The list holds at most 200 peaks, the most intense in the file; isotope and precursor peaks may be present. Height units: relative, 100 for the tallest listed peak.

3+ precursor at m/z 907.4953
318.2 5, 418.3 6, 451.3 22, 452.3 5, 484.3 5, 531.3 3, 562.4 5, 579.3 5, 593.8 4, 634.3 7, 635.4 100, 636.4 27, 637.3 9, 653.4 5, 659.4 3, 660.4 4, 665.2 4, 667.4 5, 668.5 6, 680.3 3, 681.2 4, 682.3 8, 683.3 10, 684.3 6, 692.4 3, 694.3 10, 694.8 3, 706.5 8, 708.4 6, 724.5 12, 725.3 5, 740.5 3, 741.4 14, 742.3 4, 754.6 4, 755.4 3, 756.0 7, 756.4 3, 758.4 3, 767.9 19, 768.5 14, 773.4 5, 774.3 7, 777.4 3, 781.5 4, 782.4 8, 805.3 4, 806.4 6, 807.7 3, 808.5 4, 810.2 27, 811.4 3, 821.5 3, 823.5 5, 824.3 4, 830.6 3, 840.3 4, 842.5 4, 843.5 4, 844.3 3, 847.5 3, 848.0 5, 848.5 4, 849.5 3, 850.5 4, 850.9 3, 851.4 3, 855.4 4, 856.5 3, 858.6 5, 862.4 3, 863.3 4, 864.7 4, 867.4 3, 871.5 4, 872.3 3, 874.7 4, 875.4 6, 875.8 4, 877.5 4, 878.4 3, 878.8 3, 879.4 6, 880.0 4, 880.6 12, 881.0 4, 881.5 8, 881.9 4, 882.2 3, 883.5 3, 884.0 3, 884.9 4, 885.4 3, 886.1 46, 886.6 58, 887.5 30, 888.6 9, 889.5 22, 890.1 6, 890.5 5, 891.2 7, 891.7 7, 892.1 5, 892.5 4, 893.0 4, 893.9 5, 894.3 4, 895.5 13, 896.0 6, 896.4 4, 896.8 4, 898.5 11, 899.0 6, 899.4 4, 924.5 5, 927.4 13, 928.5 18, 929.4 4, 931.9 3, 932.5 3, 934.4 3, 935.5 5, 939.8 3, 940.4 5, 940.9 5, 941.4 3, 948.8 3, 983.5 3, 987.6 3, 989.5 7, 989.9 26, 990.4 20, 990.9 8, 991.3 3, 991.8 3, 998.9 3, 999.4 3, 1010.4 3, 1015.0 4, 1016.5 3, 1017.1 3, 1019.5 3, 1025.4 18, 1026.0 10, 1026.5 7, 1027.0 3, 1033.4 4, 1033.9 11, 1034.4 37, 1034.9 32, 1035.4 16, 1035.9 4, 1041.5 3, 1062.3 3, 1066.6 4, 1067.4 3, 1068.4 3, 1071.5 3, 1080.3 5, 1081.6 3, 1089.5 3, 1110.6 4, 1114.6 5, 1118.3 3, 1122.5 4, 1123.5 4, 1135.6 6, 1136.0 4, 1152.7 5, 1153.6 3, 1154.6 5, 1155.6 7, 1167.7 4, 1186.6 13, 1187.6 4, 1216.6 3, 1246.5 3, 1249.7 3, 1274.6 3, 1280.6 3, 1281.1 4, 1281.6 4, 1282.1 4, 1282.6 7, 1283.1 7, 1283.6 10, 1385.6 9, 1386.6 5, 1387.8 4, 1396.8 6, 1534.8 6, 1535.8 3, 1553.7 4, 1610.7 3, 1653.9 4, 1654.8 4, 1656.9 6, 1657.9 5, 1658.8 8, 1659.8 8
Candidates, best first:
* [+304.2071]-K[+304.2071]DDVTGYFPSM[+15.9949]YLQK[+304.2071], probability 90%
Modifications: a TMTpro tag on the N-terminus, a TMTpro tag on K1, oxidation on M11 and a TMTpro tag on K15
Elemental formula: C106[13C]21H197N21[15N]6O35S
Precursor error: -2.6 ppm
Matched intensity: 7%
Backbone bonds with an ion: 7 of 14
Neutral mass: 2719.464 Da
Residues whose order the peaks leave open: K1-V4, G6-Y7, S10-L13
Peak identities: y1 = 451.3, b8++ = 767.9, y7 = 1186.6, b7++ = 694.3, b8 = 1534.8, y2 = 579.3, y1 isotope = 452.3, b4 = 1066.6, y11 = 1654.8, y7 isotope = 1187.6, b5 = 1167.7, y6 = 1089.5, b8 isotope = 1535.8

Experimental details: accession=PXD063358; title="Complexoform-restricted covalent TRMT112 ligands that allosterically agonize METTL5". The sample was taken from Homo sapiens. Experimental condition: strain: Ramos; material: cells; extract: streptavidin enrichment of probe-labelled proteins (protein-directed ABPP); method: TMT multiplex, MS3, Orbitrap; multiplexed conditions: DMSO or competitors FWG-1A, FWG-1B, FWG-2A, FWG-2B (50 µM, 3 h) followed by alkyne probes FWG-3A, FWG-3B, FWG-4A, FWG-4B (10 µM, 1 h); fraction: 09. Digestion of the proteins employed trypsin. Which fragmentation method? CID. Fragments were measured at unit resolution, so match them within 0.5 m/z.